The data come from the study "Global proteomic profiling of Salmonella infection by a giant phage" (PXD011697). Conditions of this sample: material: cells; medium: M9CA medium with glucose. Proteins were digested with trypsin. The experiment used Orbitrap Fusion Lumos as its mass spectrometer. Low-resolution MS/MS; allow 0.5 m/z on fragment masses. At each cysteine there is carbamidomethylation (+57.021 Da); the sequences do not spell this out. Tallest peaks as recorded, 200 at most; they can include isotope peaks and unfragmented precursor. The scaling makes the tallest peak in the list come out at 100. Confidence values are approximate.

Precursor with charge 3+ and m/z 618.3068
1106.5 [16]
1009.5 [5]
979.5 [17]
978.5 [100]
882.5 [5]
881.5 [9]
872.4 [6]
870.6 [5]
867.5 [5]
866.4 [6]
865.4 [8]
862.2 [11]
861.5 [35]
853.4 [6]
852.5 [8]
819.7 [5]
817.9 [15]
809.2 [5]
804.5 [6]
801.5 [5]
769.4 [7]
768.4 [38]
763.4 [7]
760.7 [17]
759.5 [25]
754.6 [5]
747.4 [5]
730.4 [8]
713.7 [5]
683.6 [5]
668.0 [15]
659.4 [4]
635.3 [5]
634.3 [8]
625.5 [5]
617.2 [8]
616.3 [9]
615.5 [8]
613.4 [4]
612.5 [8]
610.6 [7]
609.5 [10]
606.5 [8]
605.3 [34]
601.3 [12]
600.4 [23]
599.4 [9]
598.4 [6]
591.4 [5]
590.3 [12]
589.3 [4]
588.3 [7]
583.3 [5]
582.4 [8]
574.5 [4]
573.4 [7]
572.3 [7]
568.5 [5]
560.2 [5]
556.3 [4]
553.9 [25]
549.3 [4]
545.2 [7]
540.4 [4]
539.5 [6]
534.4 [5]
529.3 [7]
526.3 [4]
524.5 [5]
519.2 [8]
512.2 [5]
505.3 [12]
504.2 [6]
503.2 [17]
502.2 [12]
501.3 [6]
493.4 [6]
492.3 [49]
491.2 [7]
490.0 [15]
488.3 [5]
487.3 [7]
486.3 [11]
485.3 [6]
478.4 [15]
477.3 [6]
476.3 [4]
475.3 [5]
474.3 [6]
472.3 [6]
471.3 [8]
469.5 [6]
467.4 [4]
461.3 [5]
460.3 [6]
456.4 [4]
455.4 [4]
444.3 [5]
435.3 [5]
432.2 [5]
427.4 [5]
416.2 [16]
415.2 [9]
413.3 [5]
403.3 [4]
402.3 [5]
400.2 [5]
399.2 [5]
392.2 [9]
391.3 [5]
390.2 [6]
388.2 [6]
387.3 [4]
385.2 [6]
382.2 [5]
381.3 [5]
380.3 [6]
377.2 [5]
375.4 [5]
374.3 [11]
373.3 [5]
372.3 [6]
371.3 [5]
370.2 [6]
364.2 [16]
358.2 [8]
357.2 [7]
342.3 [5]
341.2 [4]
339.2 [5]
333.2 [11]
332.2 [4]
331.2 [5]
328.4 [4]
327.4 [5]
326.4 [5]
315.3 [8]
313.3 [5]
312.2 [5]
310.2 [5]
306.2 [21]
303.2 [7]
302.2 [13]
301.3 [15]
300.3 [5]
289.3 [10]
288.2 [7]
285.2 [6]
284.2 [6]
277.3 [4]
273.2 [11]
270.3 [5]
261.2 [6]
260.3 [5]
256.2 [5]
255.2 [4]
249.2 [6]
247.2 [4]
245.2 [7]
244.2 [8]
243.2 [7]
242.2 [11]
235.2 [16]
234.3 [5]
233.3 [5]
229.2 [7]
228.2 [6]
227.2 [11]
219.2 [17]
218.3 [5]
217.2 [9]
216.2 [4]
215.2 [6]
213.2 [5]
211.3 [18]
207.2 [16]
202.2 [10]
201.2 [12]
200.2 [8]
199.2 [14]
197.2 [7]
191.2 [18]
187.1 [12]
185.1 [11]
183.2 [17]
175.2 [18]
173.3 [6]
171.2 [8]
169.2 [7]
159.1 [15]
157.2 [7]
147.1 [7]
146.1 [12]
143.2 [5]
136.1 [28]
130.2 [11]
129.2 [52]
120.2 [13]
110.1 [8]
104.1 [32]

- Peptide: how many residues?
  15 amino acid residues.

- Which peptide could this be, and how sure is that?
  MSNWDIKPIYLGEMR
Confidence: secure, 99%

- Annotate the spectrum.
  - 104.1: imm(M)
- 136.1: imm(Y)
- 159.1: imm(W)
- 175.2: y1
- 191.2: a2
- 219.2: b2
- 306.2: y2
- 333.2: b3
- 435.3: y3
- 490.0: y8 2+
- 492.3: y4
- 493.4: y4 iso1
- 502.2: b4-NH3
- 519.2: b4
- 553.9: y9 2+
- 605.3: y5
- 606.5: y5 iso1
- 634.3: b5
- 668.0: y11 2+
- 747.4: b6
- 768.4: y6
- 769.4: y6 iso1
- 817.9: y13 2+
- 861.5: y14 2+
- 881.5: y7
- 882.5: y7 iso1
- 978.5: y8
- 979.5: y8 iso1